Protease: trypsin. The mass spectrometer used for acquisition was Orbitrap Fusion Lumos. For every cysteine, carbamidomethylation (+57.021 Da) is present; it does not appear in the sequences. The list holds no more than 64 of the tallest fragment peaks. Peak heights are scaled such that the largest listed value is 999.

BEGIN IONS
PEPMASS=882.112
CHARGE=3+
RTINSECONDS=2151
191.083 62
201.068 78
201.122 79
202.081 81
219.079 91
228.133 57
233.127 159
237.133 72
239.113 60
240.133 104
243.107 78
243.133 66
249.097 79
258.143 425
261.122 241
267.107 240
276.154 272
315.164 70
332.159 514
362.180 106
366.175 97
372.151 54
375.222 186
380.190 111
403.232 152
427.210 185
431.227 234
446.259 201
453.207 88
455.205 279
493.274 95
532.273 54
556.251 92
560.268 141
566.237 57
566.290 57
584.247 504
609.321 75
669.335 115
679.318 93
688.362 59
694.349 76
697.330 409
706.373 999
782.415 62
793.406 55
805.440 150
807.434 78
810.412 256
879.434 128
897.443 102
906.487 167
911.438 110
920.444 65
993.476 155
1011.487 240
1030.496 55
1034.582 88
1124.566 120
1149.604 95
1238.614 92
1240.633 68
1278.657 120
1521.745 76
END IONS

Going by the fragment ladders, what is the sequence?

Precursor m/z 882.112 at 3+ works out to 2643.314 Da neutral mass.

y series, read from the C-terminus, beginning at water plus a proton (19.018):
y2 276.154: +257.136 = a gap that fits A + W, or E + K, or R + T (order open)
y3 375.222: +99.068 = V
y4 446.259: +71.037 = A
y5 609.321: +163.062 = Y
y6 706.373: +97.052 = P
y7 805.440: +99.067 = V
y8 906.487: +101.047 = T
y9 1034.582: +128.095 = K
y10 1149.604: +115.022 = D
y11 1278.657: +129.053 = E
Intact peptide (MH+) less the final y ion: 1365.66 = a stretch that the mass alone does not identify

From a start of one proton (1.007), the b ions read from the N-terminal end:
b2 219.079: +218.072 = a gap that fits A + M(+15.99), or M + S (order open)
b4 455.205: +236.126 = a gap that fits H + V (order open)
b5 584.247: +129.042 = E
b6 697.330: +113.083 = L/I
b7 810.412: +113.082 = L/I
b8 897.443: +87.031 = S
b9 1011.487: +114.044 = N
b10 1124.566: +113.079 = L/I
b11 1238.614: +114.048 = N

From b 1238.614, y 1278.657 and the neutral mass: 128.06 = Q

So far the sequence reads [gap 218.072][gap 236.126]ELLSNLNQEDKTVPYAV[gap 257.136], with masses in place of the unread parts. Leu and Ile weigh the same, so both are written L.

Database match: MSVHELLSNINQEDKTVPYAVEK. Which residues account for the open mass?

MS weighs 218.073, for the gap of 218.072.
VH weighs 236.127, for the gap of 236.126.
EK weighs 257.138, for the gap of 257.136.
Total: 2643.321 Da calculated, 2643.314 Da from the precursor.

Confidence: 99%
Annotation: 276.154 = y2 | 375.222 = y3 | 446.259 = y4 | 609.321 = y5 | 706.373 = y6 | 805.440 = y7 | 906.487 = y8 | 1034.582 = y9 | 1149.604 = y10 | 1278.657 = y11 | 219.079 = b2 | 455.205 = b4 | 584.247 = b5 | 697.330 = b6 | 810.412 = b7 | 897.443 = b8 | 1011.487 = b9 | 1124.566 = b10 | 1238.614 = b11 | 920.444 = b16²⁺ | 258.143 = y2-H2O | 688.362 = y6-H2O | 201.068 = b2-H2O | 566.237 = b5-H2O | 679.318 = b6-H2O | 879.434 = b8-H2O | 993.476 = b9-H2O | 911.438 = b16-H2O²⁺ | 191.083 = a2 | 427.210 = a4 | 556.251 = a5 | 669.335 = a6 | 782.415 = a7 | 201.122 = int(LS) | 202.081 = int(SN) | 228.133 = int(NI) | 233.127 = int(PY-CO) | 237.133 = int(VH) | 239.113 = int(HE-CO) | 243.107 = int(NQ) | 243.133 = int(EL) | 249.097 = int(HE-H2O) | 261.122 = int(PY) | 267.107 = int(HE) | 315.164 = int(LSN) | 332.159 = int(PYA) | 362.180 = int(HEL-H2O) | 366.175 = int(VHE) | 372.151 = int(NQE) | 380.190 = int(HEL) | 431.227 = int(VPYA) | 453.207 = int(SVHE) | 493.274 = int(HELL) | 560.268 = int(PYAVE)